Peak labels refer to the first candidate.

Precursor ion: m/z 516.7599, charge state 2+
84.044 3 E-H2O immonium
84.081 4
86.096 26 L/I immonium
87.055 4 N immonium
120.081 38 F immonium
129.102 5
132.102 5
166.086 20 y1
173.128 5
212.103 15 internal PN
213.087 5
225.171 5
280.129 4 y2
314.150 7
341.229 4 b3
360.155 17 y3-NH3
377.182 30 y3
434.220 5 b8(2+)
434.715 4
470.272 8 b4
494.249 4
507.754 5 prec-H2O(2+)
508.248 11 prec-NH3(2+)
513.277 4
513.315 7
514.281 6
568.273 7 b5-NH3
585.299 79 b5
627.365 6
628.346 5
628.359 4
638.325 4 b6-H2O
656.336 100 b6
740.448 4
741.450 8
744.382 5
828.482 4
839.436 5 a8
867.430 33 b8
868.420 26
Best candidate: RLAEDAPNF (99%)
Calculated monoisotopic mass: 1031.5036 Da | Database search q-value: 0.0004 | Source protein: Eukaryotic translation initiation factor 4 gamma 2 (EIF4G2, P78344) | Precursor neutral mass: 1031.505 Da | Residues whose order the peaks leave open: R1-A3

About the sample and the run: Organism of origin: Homo sapiens. Sample details: run type: fraction series; strain: SK-N-MC expressing HLA-A*02:01; material: cells; health: Ewing sarcoma; treatment: interferon gamma; dose: 100 IU/mL; time: 24 h; extract: HLA class I peptides (bb7.2 immunoprecipitation); fraction: 7. Was there a digestion step? No, the peptides were measured without protease treatment. The fragmentation method was HCD, and the measurements were made on Orbitrap Fusion.